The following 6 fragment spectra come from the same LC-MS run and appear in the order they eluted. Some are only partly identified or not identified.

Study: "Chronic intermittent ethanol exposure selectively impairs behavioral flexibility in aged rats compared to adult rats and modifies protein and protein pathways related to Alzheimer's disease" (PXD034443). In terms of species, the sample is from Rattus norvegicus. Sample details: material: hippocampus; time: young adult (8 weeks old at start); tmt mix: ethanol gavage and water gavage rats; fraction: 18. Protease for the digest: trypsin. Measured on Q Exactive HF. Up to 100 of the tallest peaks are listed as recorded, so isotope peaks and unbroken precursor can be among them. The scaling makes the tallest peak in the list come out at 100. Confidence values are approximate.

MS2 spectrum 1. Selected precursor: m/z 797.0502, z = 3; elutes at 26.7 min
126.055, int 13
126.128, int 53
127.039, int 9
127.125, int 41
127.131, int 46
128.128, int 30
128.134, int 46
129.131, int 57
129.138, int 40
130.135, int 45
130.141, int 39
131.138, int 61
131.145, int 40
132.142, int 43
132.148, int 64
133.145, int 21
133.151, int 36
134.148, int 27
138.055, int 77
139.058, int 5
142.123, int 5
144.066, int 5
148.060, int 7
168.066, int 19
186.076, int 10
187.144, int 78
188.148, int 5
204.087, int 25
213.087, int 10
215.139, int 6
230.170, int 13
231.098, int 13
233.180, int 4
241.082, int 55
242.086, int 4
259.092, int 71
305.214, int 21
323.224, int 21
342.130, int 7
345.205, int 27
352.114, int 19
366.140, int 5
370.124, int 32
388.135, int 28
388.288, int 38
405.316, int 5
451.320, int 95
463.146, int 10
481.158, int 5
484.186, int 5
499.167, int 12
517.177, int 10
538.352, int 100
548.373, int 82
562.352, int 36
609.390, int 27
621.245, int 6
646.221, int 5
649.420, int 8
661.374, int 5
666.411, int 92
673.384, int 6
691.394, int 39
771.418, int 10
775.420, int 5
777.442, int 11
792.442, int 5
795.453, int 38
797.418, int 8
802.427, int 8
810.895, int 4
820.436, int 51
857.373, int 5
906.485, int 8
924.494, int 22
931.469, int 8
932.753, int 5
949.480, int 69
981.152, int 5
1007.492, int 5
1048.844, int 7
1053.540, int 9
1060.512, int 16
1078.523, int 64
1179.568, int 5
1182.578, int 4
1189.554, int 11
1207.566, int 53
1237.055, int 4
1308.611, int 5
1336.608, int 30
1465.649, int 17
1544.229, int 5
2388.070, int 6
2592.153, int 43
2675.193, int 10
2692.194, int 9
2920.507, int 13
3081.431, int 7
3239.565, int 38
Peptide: K(tmtpro)EEEEEEEEEEGASK(tmtpro)
Probability: 99%
Alternative assignments: none in contention
Mass error: -1.1 ppm; Protein: Alpha-internexin (Ina, P23565); Position in protein: 448-462; Organism: Rattus norvegicus
Annotation: {"451.320": "y1 +K(tmtpro)", "538.352": "y2 +S", "609.390": "y3 +A", "666.411": "y4 +G", "924.494": "y6 +EE", "1053.540": "y7 +E", "1182.578": "y8 +E", "562.352": "b2 +K(tmtpro)E", "691.394": "b3 +E", "820.436": "b4 +E", "949.480": "b5 +E", "1078.523": "b6 +E", "1207.566": "b7 +E", "1336.608": "b8 +E", "1465.649": "b9 +E", "777.442": "y5-H2O", "906.485": "y6-H2O", "673.384": "b3-H2O", "802.427": "b4-H2O", "931.469": "b5-H2O", "1060.512": "b6-H2O", "1189.554": "b7-H2O", "405.316": "a1", "792.442": "a4", "1179.568": "a7", "1308.611": "a8", "231.098": "EE-CO internal", "241.082": "EE-H2O internal", "259.092": "EE internal", "370.124": "EEE-H2O internal", "388.135": "EEE internal", "517.177": "EEEE internal", "305.214": "whole tag", "126.128": "tag reporter", "127.125": "tag reporter", "127.131": "tag reporter", "128.128": "tag reporter", "128.134": "tag reporter", "129.131": "tag reporter", "129.138": "tag reporter", "130.135": "tag reporter", "130.141": "tag reporter", "131.138": "tag reporter", "131.145": "tag reporter", "132.142": "tag reporter", "132.148": "tag reporter", "133.145": "tag reporter", "133.151": "tag reporter", "134.148": "tag reporter", "242.086": "EE-H2O internal isotope"}

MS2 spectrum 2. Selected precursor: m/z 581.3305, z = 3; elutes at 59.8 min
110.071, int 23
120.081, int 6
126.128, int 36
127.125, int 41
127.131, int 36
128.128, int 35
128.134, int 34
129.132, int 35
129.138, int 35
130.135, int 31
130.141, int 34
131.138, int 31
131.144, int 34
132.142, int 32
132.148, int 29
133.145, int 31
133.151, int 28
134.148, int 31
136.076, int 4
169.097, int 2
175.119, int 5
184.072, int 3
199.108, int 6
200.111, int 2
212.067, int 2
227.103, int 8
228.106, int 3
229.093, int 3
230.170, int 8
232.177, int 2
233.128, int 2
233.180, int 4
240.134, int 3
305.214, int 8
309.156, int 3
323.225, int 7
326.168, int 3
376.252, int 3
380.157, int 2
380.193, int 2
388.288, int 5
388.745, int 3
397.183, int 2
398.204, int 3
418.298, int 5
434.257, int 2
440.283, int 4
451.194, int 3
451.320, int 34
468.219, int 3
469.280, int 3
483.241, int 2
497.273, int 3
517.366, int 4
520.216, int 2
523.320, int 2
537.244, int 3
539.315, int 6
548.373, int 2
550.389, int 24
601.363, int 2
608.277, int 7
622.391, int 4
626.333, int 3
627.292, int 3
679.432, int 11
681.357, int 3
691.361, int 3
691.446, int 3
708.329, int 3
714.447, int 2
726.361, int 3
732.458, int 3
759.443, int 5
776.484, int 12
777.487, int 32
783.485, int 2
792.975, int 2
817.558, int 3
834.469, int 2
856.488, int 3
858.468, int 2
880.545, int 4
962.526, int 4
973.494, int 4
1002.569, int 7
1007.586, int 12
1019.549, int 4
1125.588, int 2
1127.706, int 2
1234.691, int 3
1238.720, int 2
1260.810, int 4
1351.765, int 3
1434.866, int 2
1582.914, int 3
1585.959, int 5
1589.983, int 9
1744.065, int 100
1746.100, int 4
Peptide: NNPAASAVQIPEVK(tmtpro)
Probability: 99%
Alternative assignments: none in contention
Mass error: +0.1 ppm; Protein: Zinc finger RNA-binding protein (Zfr, Q562A2); Position in protein: 527-540; Organism: Rattus norvegicus
Annotation: {"451.320": "y1 +K(tmtpro)", "550.389": "y2 +V", "679.432": "y3 +E", "776.484": "y4 +P", "388.745": "y4 2+", "229.093": "b2 +NN", "397.183": "b4 +PA", "468.219": "b5 +A", "212.067": "b2-NH3", "380.157": "b4-NH3", "451.194": "b5-NH3", "537.244": "b6-H2O", "608.277": "b7-H2O", "708.329": "b8-NH3", "240.134": "PAA internal", "326.168": "PEV internal", "398.204": "PAASA internal", "497.273": "PAASAV internal", "305.214": "whole tag", "126.128": "tag reporter", "127.125": "tag reporter", "127.131": "tag reporter", "128.128": "tag reporter", "128.134": "tag reporter", "129.132": "tag reporter", "129.138": "tag reporter", "130.135": "tag reporter", "130.141": "tag reporter", "131.138": "tag reporter", "131.144": "tag reporter", "132.142": "tag reporter", "132.148": "tag reporter", "133.145": "tag reporter", "133.151": "tag reporter", "134.148": "tag reporter"}

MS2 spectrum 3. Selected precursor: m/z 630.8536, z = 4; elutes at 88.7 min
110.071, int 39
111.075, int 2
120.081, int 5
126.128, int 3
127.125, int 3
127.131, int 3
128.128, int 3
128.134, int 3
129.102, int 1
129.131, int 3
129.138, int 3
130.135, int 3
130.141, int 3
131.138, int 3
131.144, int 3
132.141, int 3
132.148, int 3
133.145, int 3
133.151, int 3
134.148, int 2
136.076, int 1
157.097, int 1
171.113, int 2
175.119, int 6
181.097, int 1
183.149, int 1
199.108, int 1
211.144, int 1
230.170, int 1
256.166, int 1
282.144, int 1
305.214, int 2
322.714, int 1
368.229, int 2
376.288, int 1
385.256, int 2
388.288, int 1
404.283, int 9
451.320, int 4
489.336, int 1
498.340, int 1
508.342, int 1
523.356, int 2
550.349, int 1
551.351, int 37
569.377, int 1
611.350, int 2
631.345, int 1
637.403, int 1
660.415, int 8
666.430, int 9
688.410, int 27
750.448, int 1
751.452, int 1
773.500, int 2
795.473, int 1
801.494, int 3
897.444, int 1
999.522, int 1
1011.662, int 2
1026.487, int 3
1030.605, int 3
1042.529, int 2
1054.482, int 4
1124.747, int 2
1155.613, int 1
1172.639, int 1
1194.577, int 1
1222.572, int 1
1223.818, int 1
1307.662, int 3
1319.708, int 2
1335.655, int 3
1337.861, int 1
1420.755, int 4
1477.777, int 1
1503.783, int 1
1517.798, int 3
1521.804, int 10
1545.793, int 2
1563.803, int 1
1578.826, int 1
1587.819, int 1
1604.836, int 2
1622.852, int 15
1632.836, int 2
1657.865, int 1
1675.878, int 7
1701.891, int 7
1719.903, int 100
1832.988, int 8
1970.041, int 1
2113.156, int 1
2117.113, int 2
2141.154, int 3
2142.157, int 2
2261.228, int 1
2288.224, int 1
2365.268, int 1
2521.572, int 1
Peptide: (tmtpro)-VFHLPTTTFIGGQEPALPLR, carrying a sodium ion in place of a proton (+21.982 Da) at an undetermined site
Probability: 90%
Alternative assignments: none in contention
Protein: 2-oxoglutarate dehydrogenase complex component E1 (Ogdh, Q5XI78); Position in protein: 185-204; Organism: Rattus norvegicus
Annotation: {"175.119": "y1 +R", "385.256": "y3 +PL", "498.340": "y4 +L", "569.377": "y5 +A", "666.430": "y6 +P", "1172.639": "y11", "1319.708": "y12 +F", "1420.755": "y13 +T", "1521.804": "y14 +T", "1622.852": "y15 +T", "1719.903": "y16 +P", "1832.988": "y17 +L", "1970.041": "y18 +H", "2117.113": "y19 +F", "404.283": "b1 +(tmtpro)-V", "551.351": "b2 +F", "688.410": "b3 +H", "801.494": "b4 +L", "368.229": "y3-NH3", "1042.529": "y10-NH3", "1155.613": "y11-NH3", "1503.783": "y14-H2O", "1604.836": "y15-H2O", "1701.891": "y16-H2O", "376.288": "a1", "523.356": "a2", "660.415": "a3", "773.500": "a4", "171.113": "IG internal", "181.097": "PT-H2O internal", "183.149": "LP-CO internal", "199.108": "PT internal", "211.144": "LP internal", "110.071": "imm H", "120.081": "imm F", "305.214": "whole tag", "126.128": "tag reporter", "127.125": "tag reporter", "127.131": "tag reporter", "128.128": "tag reporter", "128.134": "tag reporter", "129.131": "tag reporter", "129.138": "tag reporter", "130.135": "tag reporter", "130.141": "tag reporter", "131.138": "tag reporter", "131.144": "tag reporter", "132.141": "tag reporter", "132.148": "tag reporter", "133.145": "tag reporter", "133.151": "tag reporter", "134.148": "tag reporter", "111.075": "imm H isotope"}

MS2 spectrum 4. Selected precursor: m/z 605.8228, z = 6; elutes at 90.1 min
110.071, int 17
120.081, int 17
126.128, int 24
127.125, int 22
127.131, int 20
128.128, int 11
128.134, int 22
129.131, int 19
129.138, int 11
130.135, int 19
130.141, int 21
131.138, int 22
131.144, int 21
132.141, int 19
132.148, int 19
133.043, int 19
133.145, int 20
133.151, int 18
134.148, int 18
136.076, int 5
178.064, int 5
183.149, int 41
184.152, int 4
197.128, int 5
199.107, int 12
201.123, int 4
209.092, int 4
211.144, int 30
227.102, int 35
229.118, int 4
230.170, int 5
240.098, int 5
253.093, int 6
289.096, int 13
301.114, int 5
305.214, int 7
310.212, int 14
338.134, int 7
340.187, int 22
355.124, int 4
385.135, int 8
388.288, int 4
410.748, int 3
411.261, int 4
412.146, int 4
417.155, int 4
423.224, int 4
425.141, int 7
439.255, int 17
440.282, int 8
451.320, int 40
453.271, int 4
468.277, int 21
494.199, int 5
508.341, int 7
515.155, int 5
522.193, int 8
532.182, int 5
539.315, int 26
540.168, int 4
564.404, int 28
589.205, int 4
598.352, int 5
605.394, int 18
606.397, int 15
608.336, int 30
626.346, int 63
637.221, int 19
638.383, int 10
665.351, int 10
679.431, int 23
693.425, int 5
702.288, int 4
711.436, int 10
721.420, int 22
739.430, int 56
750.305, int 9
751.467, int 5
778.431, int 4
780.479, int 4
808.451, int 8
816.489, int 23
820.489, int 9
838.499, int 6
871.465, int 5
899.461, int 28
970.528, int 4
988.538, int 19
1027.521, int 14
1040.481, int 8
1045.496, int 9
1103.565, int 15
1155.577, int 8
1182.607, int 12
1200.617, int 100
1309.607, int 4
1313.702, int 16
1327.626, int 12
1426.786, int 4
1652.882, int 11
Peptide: (tmtpro)-YASIC(cam)QQN(deam)GIVPIVEPEILPDGDHDLK(tmtpro)
Probability: 99%
Alternative assignments: none in contention
Mass error: -0.3 ppm
Annotation: {"451.320": "y1 +K(tmtpro)", "564.404": "y2 +L", "679.431": "y3 +D", "816.489": "y4 +H", "988.538": "y6 +GD", "1103.565": "y7 +D", "1200.617": "y8 +P", "1313.702": "y9 +L", "1426.786": "y10 +I", "1652.882": "y12 +PE", "468.277": "b1 +(tmtpro)-Y", "539.315": "b2 +A", "626.346": "b3 +S", "739.430": "b4 +I", "899.461": "b5 +C(cam)", "1027.521": "b6 +Q", "1155.577": "b7 +Q", "1327.626": "b9 +N(deam)G", "970.528": "y6-H2O", "1182.607": "y8-H2O", "608.336": "b3-H2O", "721.420": "b4-H2O", "1309.607": "b9-H2O", "440.282": "a1", "598.352": "a3", "711.436": "a4", "871.465": "a5", "183.149": "PI-CO internal", "197.128": "VP internal", "199.107": "EP-CO internal", "201.123": "SI internal", "209.092": "EP-H2O internal", "211.144": "PI internal", "227.102": "EP internal", "229.118": "VE internal", "253.093": "DH internal", "289.096": "C(cam)Q internal", "301.114": "QN(deam)G internal", "310.212": "IVP internal", "340.187": "PEI internal", "385.135": "PDGD internal", "417.155": "C(cam)QQ internal", "425.141": "DGDH internal", "439.255": "PIVE internal", "453.271": "PEIL internal", "522.193": "PDGDH internal", "532.182": "C(cam)QQN(deam) internal", "637.221": "PDGDHD internal", "665.351": "PIVEPE internal", "110.071": "imm H", "133.043": "imm C(cam)", "136.076": "imm Y", "305.214": "whole tag", "126.128": "tag reporter", "127.125": "tag reporter", "127.131": "tag reporter", "128.128": "tag reporter", "128.134": "tag reporter", "129.131": "tag reporter", "129.138": "tag reporter", "130.135": "tag reporter", "130.141": "tag reporter", "131.138": "tag reporter", "131.144": "tag reporter", "132.141": "tag reporter", "132.148": "tag reporter", "133.145": "tag reporter", "133.151": "tag reporter", "134.148": "tag reporter", "184.152": "PI-CO internal isotope"}

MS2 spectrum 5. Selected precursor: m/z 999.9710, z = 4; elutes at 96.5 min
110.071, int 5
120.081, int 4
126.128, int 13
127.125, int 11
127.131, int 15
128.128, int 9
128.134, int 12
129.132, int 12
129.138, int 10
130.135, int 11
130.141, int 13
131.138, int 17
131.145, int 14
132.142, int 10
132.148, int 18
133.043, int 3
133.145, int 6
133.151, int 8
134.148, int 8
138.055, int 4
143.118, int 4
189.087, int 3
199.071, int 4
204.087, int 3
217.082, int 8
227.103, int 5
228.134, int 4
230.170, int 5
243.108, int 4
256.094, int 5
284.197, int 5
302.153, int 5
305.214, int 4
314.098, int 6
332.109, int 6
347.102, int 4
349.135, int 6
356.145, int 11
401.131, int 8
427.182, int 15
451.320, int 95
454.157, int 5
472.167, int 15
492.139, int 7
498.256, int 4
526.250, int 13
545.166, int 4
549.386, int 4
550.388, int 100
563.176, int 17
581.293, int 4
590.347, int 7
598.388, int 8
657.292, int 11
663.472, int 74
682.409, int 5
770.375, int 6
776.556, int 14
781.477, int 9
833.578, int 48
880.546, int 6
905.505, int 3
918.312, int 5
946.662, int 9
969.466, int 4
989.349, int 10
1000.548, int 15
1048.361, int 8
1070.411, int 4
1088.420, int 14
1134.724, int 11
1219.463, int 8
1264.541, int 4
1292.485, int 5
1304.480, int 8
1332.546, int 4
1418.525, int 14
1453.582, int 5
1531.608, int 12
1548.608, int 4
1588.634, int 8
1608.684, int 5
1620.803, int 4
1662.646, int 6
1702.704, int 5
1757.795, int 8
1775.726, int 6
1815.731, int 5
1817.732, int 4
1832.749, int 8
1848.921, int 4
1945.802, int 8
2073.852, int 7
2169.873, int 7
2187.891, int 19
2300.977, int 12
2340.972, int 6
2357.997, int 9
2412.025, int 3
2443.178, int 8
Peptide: DTDC(cam)APEEAVMIGDDC(cam)RDDVDGAQNIGMLGILVK(tmtpro)
Probability: 99%
Alternative assignments: none in contention
Mass error: +0.1 ppm; Protein: Haloacid dehalogenase-like hydrolase domain-containing protein 2 (Hdhd2, Q6AYR6); Position in protein: 191-224; Organism: Rattus norvegicus
Annotation: {"451.320": "y1 +K(tmtpro)", "550.388": "y2 +V", "663.472": "y3 +L", "776.556": "y4 +I", "833.578": "y5 +G", "946.662": "y6 +L", "1134.724": "y8 +GM", "217.082": "b2 +DT", "332.109": "b3 +D", "492.139": "b4 +C(cam)", "563.176": "b5 +A", "918.312": "b8 +PEE", "989.349": "b9 +A", "1088.420": "b10 +V", "1219.463": "b11 +M", "1332.546": "b12 +I", "199.071": "b2-H2O", "314.098": "b3-H2O", "545.166": "b5-H2O", "1070.411": "b10-H2O", "189.087": "a2", "227.103": "PE internal", "228.134": "NI internal", "243.108": "QN internal", "284.197": "LGI internal", "302.153": "AVM internal", "347.102": "DC(cam)A internal", "356.145": "PEE internal", "427.182": "APEE internal", "526.250": "PEEAV internal", "657.292": "PEEAVM internal", "133.043": "imm C(cam)", "305.214": "whole tag", "126.128": "tag reporter", "127.125": "tag reporter", "127.131": "tag reporter", "128.128": "tag reporter", "128.134": "tag reporter", "129.132": "tag reporter", "129.138": "tag reporter", "130.135": "tag reporter", "130.141": "tag reporter", "131.138": "tag reporter", "131.145": "tag reporter", "132.142": "tag reporter", "132.148": "tag reporter", "133.145": "tag reporter", "133.151": "tag reporter", "134.148": "tag reporter"}

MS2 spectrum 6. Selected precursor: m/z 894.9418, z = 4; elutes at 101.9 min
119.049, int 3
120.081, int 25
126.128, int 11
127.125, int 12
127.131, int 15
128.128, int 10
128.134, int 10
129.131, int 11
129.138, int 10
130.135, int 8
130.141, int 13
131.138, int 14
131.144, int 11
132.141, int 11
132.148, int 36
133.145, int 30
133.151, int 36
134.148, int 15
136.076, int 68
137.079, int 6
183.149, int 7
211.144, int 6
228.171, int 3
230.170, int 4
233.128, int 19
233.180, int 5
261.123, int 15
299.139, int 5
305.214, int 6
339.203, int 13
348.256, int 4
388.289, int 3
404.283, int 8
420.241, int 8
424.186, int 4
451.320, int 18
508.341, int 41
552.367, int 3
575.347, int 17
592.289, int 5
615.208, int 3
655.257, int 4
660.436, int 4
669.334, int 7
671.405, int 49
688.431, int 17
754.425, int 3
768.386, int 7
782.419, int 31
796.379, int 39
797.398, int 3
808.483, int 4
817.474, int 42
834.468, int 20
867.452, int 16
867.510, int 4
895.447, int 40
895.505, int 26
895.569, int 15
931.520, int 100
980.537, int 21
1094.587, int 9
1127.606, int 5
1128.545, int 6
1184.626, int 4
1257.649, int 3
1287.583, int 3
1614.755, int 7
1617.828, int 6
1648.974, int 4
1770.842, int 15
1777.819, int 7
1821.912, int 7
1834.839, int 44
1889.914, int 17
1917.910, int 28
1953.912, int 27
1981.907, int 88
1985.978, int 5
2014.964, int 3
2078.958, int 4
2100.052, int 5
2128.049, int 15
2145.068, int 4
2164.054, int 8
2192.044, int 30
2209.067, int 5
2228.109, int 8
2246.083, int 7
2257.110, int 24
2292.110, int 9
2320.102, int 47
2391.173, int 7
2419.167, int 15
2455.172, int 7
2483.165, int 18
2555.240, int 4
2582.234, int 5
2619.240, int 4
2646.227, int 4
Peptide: no reliable match